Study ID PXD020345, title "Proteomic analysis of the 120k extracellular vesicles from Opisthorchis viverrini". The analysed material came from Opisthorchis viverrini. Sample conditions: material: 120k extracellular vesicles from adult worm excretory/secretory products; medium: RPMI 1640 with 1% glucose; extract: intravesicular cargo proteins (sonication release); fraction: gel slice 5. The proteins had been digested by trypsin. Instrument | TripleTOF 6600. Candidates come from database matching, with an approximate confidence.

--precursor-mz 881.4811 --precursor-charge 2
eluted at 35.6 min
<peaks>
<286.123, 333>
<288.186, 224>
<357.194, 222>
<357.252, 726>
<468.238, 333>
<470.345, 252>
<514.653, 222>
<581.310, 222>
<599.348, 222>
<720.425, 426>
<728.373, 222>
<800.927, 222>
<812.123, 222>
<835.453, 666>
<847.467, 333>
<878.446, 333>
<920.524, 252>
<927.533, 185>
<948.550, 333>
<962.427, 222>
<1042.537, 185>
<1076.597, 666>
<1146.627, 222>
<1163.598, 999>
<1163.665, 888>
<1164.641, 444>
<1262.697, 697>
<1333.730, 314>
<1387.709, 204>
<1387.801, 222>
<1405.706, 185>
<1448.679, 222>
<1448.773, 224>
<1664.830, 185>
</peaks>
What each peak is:
357.252 → y3
470.345 → y4
720.425 → y6
835.453 → y7
948.550 → y8
1076.597 → y9
1163.598 → y10
1262.697 → y11
1333.730 → y12
1448.773 → y13
599.348 → b6
927.533 → b9
1042.537 → b10
1405.706 → b13
1146.627 → y10-NH3
581.310 → b6-H2O
1387.709 → b13-H2O
Best candidate: LTVDAVSQLDSYLPLK
Confidence: confident, 99%
Alternative assignments: none in contention
Calculated monoisotopic mass: 1760.9560 Da
Precursor mass error: -4.7 ppm
Matched intensity: 57%
Backbone bonds with an ion: 10 of 15
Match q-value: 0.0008
Observed mass: 1760.948 Da
Order not fixed by the main ion series: L1-V3, S11-Y12, P14-K16